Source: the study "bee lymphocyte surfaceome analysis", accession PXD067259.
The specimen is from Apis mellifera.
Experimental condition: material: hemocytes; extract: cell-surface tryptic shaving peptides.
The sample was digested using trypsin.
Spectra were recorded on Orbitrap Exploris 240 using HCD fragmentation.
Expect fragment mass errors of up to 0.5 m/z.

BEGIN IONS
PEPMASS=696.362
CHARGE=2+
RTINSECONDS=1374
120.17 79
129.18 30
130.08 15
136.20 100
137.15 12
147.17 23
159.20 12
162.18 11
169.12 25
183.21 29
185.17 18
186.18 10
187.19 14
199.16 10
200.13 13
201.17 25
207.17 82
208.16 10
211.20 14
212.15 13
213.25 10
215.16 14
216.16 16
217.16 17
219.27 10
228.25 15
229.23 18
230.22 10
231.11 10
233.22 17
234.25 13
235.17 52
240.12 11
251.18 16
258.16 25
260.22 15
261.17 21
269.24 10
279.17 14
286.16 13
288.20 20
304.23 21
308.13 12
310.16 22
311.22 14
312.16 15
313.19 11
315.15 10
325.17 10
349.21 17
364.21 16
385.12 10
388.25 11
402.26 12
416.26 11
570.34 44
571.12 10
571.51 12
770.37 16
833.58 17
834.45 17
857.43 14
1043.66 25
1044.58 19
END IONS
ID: YANPLTENTLQK
Reliability: 90%
Modified residues: none
Calculated mass: 1390.7092 Da
Backbone bonds with an ion: 5 of 11
From protein: Ferrochelatase (409922, A0A7M7H0Z4)
Protein positions: 138-149
Protein's organism: Apis mellifera
Order not shown by the fragments: Y1-A2, P4-L5, T6-T9, L10-Q11
Fragment matches: 207.17 -> a2, 235.17 -> b2, 570.34 -> y10-H2O(2+), 129.18 -> y1-H2O, 258.16 -> y2-NH3, 1043.66 -> y9, 147.17 -> y1, 1044.58 -> y9+i, 833.58 -> y7, 349.21 -> b3, 217.16 -> b2-H2O, 388.25 -> y3